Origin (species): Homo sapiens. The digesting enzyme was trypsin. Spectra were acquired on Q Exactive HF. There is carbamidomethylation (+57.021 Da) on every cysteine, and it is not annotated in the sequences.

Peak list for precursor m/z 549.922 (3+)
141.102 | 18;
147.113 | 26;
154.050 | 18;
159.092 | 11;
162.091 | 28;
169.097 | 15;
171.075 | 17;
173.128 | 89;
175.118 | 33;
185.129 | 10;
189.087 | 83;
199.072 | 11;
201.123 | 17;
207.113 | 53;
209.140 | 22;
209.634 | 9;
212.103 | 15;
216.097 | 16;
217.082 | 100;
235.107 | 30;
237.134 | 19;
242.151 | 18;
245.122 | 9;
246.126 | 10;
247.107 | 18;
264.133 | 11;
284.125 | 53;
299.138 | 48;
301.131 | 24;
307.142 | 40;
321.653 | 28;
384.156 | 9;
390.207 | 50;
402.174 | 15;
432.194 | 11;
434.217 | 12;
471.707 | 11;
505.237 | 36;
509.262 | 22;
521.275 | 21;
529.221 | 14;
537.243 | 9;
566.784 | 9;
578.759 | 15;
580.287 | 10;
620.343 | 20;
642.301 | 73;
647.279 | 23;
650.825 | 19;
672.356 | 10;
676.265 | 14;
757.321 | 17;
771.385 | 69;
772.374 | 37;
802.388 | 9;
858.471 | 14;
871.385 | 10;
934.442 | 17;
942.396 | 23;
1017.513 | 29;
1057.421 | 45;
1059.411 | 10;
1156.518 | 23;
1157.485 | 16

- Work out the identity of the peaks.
  147.11,y1+ +K
307.14,y2+ +C
521.28,y4+ +TI
620.34,y5+ +V
1017.51,y8+ +PYH
509.26,y8++
566.78,y9++ +D
650.83,y11++ +PA
434.22,y11+++
217.08,b2+ +SE
642.30,y11-NH3++
199.07,b2-H2O+
189.09,a2+
284.13,internal PAD

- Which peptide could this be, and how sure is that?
  SEMPADPYHVTICK [confident]